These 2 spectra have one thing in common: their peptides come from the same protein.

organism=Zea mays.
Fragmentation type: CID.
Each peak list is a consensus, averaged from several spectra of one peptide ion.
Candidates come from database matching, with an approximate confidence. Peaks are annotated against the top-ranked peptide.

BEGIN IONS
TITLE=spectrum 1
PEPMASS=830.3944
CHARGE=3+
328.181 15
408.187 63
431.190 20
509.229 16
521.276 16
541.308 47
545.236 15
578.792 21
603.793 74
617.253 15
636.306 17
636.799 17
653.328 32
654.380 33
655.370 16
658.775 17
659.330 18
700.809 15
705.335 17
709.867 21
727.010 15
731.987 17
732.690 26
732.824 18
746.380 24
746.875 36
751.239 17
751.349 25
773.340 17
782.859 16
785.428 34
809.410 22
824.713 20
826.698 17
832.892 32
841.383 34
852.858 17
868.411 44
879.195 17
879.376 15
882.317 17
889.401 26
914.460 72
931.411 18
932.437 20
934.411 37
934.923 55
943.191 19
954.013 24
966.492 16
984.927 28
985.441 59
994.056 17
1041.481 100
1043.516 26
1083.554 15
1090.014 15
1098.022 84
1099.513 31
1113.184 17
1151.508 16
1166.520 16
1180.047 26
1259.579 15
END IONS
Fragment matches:
mz,ion
408.187,b3
521.276,b4
541.308,y5
578.792,y10^2
636.306,y11^2
636.799,y11^2 M+1
654.380,y6
785.428,y7
824.713,prec-NH3^3
841.383,y15^2
852.858,b15^2
914.460,y8
934.411,y17^2
934.923,y17^2 M+1
984.927,y18^2
985.441,y18^2 M+1
1041.481,y19^2
1043.516,y9
1098.022,y20^2
Proposed sequence: MYLITGEHGDTDLEEMLSGLHK (prob. 99%)

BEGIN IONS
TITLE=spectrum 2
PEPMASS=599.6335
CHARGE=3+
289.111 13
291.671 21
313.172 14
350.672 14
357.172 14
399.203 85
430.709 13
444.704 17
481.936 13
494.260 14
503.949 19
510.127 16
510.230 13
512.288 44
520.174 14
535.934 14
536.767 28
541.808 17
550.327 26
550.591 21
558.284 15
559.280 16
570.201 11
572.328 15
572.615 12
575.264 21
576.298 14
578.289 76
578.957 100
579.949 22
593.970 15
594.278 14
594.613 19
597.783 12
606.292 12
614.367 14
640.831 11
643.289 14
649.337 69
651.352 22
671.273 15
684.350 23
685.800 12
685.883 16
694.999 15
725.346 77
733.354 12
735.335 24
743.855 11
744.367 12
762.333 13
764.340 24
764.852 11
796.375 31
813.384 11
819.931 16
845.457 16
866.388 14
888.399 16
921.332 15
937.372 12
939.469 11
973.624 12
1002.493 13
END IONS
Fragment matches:
mz,ion
399.203,y3
444.704,b7^2
494.260,y4-H2O
512.288,y4
536.767,y8^2
578.289,prec-CH4SO^3
594.278,y9^2
643.289,b10^2
649.337,y5
725.346,b6
764.340,y12^2
764.852,y12^2 M+1
796.375,y6
845.457,y7-CH4SO
888.399,b7
Proposed sequence: LRPDQDYLM(+15.99)HISHR (prob. 99%)

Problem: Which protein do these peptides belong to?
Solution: Sucrose-phosphate synthase (SPS, P31927).

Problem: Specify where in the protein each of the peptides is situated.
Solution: LRPDQDYLMHISHR (872-885), MYLITGEHGDTDLEEMLSGLHK (986-1007).

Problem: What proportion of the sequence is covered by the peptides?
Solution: 36 of 1068 residues (3%).